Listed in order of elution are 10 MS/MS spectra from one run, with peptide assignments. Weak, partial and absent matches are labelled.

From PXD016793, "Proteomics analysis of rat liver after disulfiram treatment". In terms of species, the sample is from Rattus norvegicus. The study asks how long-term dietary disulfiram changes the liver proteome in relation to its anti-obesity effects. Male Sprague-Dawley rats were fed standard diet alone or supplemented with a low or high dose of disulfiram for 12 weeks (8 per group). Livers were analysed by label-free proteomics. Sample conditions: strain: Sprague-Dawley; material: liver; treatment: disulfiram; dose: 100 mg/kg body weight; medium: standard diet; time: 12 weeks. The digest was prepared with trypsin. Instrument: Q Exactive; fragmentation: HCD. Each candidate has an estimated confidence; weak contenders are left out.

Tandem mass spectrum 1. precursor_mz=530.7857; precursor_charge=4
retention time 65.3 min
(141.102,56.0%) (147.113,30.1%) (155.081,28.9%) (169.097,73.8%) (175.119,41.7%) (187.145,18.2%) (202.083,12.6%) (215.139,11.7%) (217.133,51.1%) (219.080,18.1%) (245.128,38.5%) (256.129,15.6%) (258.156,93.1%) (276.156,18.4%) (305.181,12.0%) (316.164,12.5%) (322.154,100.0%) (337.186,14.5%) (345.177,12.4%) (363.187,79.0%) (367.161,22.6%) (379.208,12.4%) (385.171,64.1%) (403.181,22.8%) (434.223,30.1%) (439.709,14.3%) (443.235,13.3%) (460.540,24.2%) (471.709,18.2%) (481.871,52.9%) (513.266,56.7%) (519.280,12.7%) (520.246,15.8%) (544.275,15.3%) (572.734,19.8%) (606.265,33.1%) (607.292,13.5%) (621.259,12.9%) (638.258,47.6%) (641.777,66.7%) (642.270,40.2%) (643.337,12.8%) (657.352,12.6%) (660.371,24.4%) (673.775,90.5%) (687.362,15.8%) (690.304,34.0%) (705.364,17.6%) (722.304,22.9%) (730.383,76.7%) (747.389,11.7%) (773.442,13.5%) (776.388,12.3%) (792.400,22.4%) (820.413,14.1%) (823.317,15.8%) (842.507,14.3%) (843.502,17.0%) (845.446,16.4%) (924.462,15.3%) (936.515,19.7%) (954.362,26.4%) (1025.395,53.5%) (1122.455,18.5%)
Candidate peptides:
1. PSKTNVSGGAIALGHPLGGSGSR 90%
Modified residues: none; Theoretical neutral mass: 2119.1134 Da; Protein: 3-ketoacyl-CoA thiolase, mitochondrial (Acaa2, P13437); Cleavage: one end was not made by the enzyme
Assignments: {"175.119": "y1+ +R", "520.246": "y6+", "730.383": "y8+ +PL", "434.223": "y9++ +H", "924.462": "y10+ +G", "519.280": "y11++ +L", "747.389": "y17++", "245.128": "y2-NH3+", "845.446": "y19-NH3++", "256.129": "b5-NH3++", "687.362": "b15-NH3++"}

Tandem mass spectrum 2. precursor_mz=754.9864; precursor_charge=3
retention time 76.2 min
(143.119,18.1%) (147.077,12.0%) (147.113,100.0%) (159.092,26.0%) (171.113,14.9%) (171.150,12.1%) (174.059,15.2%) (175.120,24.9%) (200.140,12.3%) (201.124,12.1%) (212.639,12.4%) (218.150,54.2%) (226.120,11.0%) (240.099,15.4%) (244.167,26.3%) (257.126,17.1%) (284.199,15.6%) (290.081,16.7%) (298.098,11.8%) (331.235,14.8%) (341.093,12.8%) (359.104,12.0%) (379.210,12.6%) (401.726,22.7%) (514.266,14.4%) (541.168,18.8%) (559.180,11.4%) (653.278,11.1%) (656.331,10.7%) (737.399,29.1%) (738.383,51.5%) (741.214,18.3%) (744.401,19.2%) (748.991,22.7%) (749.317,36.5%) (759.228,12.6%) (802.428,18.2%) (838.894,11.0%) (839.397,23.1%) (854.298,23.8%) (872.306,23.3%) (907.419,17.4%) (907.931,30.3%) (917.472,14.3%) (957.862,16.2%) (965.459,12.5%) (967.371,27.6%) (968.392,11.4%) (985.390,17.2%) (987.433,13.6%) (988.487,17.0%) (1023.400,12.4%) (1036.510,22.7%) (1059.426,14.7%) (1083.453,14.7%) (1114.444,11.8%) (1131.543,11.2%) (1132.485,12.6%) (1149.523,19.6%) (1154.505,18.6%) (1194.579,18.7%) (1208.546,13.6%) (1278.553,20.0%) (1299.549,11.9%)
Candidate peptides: unknown

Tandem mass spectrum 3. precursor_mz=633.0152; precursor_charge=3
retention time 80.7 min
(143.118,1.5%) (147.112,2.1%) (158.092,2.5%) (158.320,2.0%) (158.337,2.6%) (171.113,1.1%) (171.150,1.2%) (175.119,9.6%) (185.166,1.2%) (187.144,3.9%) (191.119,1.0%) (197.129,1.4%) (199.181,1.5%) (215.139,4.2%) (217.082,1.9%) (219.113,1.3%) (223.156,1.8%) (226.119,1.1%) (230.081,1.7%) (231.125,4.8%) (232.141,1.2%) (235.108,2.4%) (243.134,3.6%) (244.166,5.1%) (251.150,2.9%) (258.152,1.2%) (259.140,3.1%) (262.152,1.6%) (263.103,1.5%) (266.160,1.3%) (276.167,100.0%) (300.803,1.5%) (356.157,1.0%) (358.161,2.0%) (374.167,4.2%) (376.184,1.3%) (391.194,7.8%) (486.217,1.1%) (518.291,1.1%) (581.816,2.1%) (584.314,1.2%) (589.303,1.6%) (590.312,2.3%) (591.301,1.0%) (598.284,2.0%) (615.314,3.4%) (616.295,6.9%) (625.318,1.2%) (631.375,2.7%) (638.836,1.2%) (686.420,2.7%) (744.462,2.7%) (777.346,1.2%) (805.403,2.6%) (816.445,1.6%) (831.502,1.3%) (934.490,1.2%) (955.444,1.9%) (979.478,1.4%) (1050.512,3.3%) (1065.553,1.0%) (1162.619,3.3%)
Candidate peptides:
1. KHLEINPD[Dehydrated]HSIIETLR 35%
Assignments: {"175.119": "y1+ +R", "518.291": "y4+ +ETL", "631.375": "y5+ +I", "744.462": "y6+ +I", "831.502": "y7+ +S", "1065.553": "y9+ +D[Dehydrated]H", "1162.619": "y10+ +P", "581.816": "y10++", "638.836": "y11++ +N", "816.445": "y14++ +LEI", "590.312": "y15+++ +H", "266.160": "b2+ +KH", "158.092": "y1-NH3+", "625.318": "b11-NH3++"}

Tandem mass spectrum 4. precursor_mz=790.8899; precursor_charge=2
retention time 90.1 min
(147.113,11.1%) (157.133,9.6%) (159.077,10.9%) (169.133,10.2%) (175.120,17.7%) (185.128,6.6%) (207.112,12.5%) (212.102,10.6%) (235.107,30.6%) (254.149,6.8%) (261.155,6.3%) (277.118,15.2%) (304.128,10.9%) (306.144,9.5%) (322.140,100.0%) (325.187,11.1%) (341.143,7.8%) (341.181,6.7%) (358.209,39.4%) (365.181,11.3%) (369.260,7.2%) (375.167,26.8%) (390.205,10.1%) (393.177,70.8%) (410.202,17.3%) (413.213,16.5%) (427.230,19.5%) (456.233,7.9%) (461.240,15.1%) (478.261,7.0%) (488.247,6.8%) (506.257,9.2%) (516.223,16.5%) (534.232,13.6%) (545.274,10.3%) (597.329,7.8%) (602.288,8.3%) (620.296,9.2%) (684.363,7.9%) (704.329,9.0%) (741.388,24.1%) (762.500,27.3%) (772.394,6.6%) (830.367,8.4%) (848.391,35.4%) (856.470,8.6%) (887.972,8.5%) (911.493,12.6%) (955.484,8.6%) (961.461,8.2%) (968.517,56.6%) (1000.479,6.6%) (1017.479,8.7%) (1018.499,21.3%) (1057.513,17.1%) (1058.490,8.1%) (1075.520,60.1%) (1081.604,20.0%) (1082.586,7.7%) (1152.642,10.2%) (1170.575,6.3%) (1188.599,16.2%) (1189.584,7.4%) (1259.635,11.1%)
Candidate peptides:
1. SAYALGGLGSGIC[Carbamidomethyl]P[Oxidation]NK 55%
Assignments: {"147.113": "y1+ +K", "261.155": "y2+ +N", "534.232": "y4+ +C[Carbamidomethyl]P[Oxidation]", "704.329": "y6+ +GI", "848.391": "y8+ +GS", "961.461": "y9+ +L", "1018.499": "y10+ +G", "1075.520": "y11+ +G", "1188.599": "y12+ +L", "1259.635": "y13+ +A", "159.077": "b2+ +SA", "322.140": "b3+ +Y", "393.177": "b4+ +A", "506.257": "b5+ +L", "620.296": "b7+ +GG", "516.223": "y4-H2O+", "830.367": "y8-H2O+", "1000.479": "y10-H2O+", "1057.513": "y11-H2O+", "1058.490": "y11-NH3+", "1170.575": "y12-H2O+", "304.128": "b3-H2O+", "375.167": "b4-H2O+", "488.247": "b5-H2O+", "545.274": "b6-H2O+", "602.288": "b7-H2O+", "772.394": "b9-H2O+", "1189.584": "b13-H2O+", "365.181": "a4+", "478.261": "a5+", "157.133": "internal AL-CO", "185.128": "internal AL", "207.112": "internal AY-CO", "235.107": "internal AY", "306.144": "internal AYA"}

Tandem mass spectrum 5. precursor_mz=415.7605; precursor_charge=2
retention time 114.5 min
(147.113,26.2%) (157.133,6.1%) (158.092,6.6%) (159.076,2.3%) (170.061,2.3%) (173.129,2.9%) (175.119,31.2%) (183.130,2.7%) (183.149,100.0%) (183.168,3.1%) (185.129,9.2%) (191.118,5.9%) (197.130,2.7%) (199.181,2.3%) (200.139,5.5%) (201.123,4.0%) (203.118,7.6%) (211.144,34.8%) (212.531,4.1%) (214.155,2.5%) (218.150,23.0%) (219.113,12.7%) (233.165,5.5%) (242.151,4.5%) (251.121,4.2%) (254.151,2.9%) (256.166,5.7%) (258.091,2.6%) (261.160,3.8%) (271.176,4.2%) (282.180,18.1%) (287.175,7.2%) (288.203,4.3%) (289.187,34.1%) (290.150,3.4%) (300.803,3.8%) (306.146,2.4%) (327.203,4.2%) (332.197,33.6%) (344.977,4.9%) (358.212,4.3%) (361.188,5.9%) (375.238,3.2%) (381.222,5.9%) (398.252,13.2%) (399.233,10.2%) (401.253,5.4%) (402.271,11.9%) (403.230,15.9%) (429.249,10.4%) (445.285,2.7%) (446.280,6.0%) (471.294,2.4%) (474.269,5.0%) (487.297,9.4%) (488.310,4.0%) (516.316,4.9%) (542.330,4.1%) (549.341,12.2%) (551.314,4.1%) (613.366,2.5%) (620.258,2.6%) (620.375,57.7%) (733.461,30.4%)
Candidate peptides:
1. PLAFIAAK 99%
Modified residues: none; Theoretical neutral mass: 829.5062 Da; Protein: Carbamoyl-phosphate synthase [ammonia], mitochondrial (Cps1, P07756); Cleavage: one end was not made by the enzyme
Assignments: {"147.113": "y1+ +K", "218.150": "y2+ +A", "289.187": "y3+ +A", "402.271": "y4+ +I", "549.341": "y5+ +F", "620.375": "y6+ +A", "733.461": "y7+ +L", "211.144": "b2+ +PL", "282.180": "b3+ +A", "429.249": "b4+ +F", "542.330": "b5+ +I", "613.366": "b6+ +A", "200.139": "y2-H2O+", "201.123": "y2-NH3+", "271.176": "y3-H2O+", "183.149": "a2+", "401.253": "a4+", "157.133": "internal LA-CO", "185.129": "internal LA", "191.118": "internal AF-CO", "219.113": "internal AF", "233.165": "internal FI-CO", "256.166": "internal IAA", "261.160": "internal FI", "332.197": "internal LAF"}

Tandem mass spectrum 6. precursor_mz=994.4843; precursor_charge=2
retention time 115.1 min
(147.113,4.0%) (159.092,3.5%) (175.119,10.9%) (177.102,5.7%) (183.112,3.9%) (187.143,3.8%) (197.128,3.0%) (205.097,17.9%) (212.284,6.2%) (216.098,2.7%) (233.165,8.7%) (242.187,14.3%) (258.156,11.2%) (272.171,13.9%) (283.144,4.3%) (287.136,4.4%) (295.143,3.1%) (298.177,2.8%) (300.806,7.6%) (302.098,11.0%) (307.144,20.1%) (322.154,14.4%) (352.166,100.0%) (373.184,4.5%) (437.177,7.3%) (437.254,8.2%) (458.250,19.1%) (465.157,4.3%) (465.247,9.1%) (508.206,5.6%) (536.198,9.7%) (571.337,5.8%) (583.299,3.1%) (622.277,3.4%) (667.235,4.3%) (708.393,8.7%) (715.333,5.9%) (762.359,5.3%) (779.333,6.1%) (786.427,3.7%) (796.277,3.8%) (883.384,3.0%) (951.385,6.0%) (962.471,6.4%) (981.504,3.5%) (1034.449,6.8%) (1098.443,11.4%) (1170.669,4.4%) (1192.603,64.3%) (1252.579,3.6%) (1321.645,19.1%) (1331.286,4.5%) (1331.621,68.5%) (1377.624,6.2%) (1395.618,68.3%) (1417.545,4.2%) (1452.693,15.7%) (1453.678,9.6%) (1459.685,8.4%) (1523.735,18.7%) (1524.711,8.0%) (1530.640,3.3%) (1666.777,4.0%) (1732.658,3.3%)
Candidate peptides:
1. GFFIKPTVFGN[Deamidated]VQDDM[Oxidation]R 95%
Modified residues: deamidation on N11 and oxidation on M16; Theoretical neutral mass: 1986.9509 Da; Protein: Aldehyde dehydrogenase X, mitochondrial (Aldh1b1, Q66HF8)
Assignments: {"175.119": "y1+ +R", "322.154": "y2+ +M[Oxidation]", "437.177": "y3+ +D", "779.333": "y6+ +VQD", "951.385": "y8+ +GN[Deamidated]", "1098.443": "y9+ +F", "1395.618": "y12+ +PTV", "1523.735": "y13+ +K", "762.359": "y13++", "205.097": "b2+ +GF", "352.166": "b3+ +F", "465.247": "b4+ +I", "258.156": "y2-CH4SO+", "373.184": "y3-CH4SO+", "715.333": "y6-CH4SO+", "1034.449": "y9-CH4SO+", "1331.621": "y12-CH4SO+", "1377.624": "y12-H2O+", "437.254": "b8-NH3++", "1192.603": "b11-NH3+", "177.102": "a2+", "242.187": "internal IK", "295.143": "internal FF", "298.177": "internal PTV"}

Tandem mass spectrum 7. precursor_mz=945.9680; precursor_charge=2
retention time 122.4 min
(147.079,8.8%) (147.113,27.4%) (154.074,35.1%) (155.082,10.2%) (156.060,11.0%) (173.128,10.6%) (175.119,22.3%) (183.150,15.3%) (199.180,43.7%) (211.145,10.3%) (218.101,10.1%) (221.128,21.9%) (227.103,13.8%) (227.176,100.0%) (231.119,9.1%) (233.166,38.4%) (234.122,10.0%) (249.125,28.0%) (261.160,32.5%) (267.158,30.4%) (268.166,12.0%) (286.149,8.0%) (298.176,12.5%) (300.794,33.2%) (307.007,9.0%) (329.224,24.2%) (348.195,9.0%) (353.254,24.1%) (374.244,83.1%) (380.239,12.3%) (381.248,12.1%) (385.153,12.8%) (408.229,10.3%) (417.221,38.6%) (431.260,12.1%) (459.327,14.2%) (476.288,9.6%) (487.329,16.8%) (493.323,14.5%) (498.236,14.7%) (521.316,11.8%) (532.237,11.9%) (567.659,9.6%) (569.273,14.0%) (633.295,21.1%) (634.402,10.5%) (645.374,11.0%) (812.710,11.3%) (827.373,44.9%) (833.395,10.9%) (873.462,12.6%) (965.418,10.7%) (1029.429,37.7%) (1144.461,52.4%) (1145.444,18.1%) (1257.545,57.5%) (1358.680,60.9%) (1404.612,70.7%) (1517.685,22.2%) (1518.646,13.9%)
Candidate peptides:
1. ILFIFIDSDH[Carbamidomethyl]TDNQR 75%
Assignments: {"175.119": "y1+ +R", "417.221": "y3+ +NQ", "633.295": "y5+ +TD", "827.373": "y6+ +H[Carbamidomethyl]", "1029.429": "y8+ +SD", "1144.461": "y9+ +D", "1257.545": "y10+ +I", "1404.612": "y11+ +F", "1517.685": "y12+ +I", "227.176": "b2+ +IL", "374.244": "b3+ +F", "487.329": "b4+ +I", "634.402": "b5+ +F", "286.149": "y2-NH3+", "199.180": "a2+", "233.166": "internal LF-CO", "261.160": "internal LF", "408.229": "internal FIF"}

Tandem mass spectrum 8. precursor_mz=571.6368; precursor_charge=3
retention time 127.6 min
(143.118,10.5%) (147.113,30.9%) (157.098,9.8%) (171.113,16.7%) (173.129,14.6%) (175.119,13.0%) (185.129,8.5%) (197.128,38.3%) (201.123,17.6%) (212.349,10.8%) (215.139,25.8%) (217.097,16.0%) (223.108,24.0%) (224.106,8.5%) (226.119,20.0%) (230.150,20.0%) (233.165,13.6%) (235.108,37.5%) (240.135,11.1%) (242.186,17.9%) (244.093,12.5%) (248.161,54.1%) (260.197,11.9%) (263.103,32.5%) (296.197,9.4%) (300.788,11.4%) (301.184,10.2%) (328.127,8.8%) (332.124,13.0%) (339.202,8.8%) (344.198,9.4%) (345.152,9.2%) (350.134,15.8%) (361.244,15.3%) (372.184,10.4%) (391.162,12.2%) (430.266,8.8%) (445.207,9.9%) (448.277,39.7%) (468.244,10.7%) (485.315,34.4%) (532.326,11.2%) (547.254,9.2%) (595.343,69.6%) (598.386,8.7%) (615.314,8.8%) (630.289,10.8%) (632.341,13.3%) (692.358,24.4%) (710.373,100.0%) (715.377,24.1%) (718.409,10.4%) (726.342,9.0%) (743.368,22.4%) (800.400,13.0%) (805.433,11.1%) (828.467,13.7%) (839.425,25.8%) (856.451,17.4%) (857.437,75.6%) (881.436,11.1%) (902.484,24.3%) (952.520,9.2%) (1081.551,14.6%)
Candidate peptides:
1. IKEN[Ammonia-loss]FQIFDFSLTK 45%
2. IKENFQ[Ammonia-loss]IFDFSLTK 30%
Positional isomers that this scan does not fully resolve.
Assignments under the best match: {"147.113": "y1+ +K", "248.161": "y2+ +T", "361.244": "y3+ +L", "448.277": "y4+ +S", "595.343": "y5+ +F", "710.373": "y6+ +D", "857.437": "y7+ +F", "800.400": "y13++", "242.186": "b2+ +IK", "468.244": "b4+ +EN[Ammonia-loss]", "615.314": "b5+ +F", "743.368": "b6+ +Q", "372.184": "b6++", "856.451": "b7+ +I", "230.150": "y2-H2O+", "430.266": "y4-H2O+", "692.358": "y6-H2O+", "952.520": "y8-H2O+", "1081.551": "y9-NH3+", "726.342": "b6-NH3+", "839.425": "b7-NH3+", "715.377": "a6+", "173.129": "internal SL-CO", "197.128": "internal LT-H2O", "201.123": "internal SL", "215.139": "internal LT", "217.097": "internal FS-H2O", "235.108": "internal FS", "263.103": "internal FD", "332.124": "internal DFS-H2O", "350.134": "internal DFS"}

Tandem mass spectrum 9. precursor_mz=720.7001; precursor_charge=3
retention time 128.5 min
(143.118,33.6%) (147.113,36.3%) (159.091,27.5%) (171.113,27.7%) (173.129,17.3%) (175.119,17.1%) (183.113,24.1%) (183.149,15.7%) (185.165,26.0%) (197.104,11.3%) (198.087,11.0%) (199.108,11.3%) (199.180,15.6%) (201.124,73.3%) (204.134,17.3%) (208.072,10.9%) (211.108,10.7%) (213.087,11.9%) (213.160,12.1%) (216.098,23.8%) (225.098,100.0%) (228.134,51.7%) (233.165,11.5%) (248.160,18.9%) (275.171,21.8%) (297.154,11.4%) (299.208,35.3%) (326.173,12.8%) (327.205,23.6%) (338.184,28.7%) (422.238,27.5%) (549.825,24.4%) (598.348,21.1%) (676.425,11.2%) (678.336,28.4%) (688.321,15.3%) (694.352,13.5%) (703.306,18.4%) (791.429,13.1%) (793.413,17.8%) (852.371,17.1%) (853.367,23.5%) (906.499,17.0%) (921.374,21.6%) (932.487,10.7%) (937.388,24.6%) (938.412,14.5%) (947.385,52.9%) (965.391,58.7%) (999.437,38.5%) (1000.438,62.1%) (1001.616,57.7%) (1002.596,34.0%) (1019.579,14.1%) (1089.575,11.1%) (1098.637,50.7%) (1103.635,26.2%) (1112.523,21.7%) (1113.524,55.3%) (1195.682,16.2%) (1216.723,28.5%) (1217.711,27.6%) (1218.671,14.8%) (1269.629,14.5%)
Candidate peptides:
1. EVSQPDWTPPPEVTLTLTK plus a sodium ion in place of a proton (+21.982 Da), site not determined 40%
Assignments: {"147.113": "y1+ +K", "248.160": "y2+ +T", "676.425": "y6+", "1098.637": "y10+", "549.825": "y10++", "1195.682": "y11+ +P", "598.348": "y11++", "965.391": "b8+", "211.108": "b2-H2O+", "947.385": "b8-H2O+", "201.124": "a2+", "326.173": "internal PEV", "159.091": "imm(W)"}

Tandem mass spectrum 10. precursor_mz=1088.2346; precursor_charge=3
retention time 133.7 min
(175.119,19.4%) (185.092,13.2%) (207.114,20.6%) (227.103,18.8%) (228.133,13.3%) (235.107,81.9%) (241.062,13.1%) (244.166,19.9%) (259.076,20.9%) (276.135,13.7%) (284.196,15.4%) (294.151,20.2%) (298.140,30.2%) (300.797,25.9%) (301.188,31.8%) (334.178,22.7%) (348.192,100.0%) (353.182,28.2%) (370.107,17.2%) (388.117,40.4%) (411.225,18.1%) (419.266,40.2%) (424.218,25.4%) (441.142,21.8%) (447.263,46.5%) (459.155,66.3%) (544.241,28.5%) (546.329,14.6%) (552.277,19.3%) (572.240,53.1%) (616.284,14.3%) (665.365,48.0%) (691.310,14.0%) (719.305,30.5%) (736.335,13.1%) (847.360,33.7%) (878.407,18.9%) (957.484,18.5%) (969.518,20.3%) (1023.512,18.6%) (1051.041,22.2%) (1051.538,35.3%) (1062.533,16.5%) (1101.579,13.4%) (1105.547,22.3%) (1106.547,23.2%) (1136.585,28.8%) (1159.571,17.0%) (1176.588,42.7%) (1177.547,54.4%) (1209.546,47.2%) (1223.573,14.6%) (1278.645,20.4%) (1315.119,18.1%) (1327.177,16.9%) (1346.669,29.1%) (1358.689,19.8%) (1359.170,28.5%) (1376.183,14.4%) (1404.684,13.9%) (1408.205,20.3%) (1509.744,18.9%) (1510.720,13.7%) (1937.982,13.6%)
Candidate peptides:
1. YALVVC[Carbamidomethyl]GDIAVYPSGNARPTGGAGAVAM[Oxidation]LIGPK isolated at M+1 85%
Modified residues: carbamidomethylation on C6 and oxidation on M28; Theoretical neutral mass: 3260.6686 Da; Protein: Hydroxymethylglutaryl-CoA synthase, mitochondrial (Hmgcs2, P22791)
Assignments: {"244.166": "y2+ +PK", "301.188": "y3+ +G", "969.518": "y21++", "1051.041": "y22++ +Y", "1278.645": "y27++", "1358.689": "y28++ +C[Carbamidomethyl]", "1408.205": "y29++ +V", "235.107": "b2+ +YA", "348.192": "b3+ +L", "447.263": "b4+ +V", "546.329": "b5+ +V", "878.407": "b8+ +C[Carbamidomethyl]GD", "1062.533": "b10+ +IA", "1509.744": "b31++", "1136.585": "b23-H2O++", "1359.170": "b28-H2O++", "207.114": "a2+", "419.266": "a4+", "228.133": "internal GAV", "284.196": "internal ALV", "334.178": "internal AVY", "1051.538": "y22++ iso1"}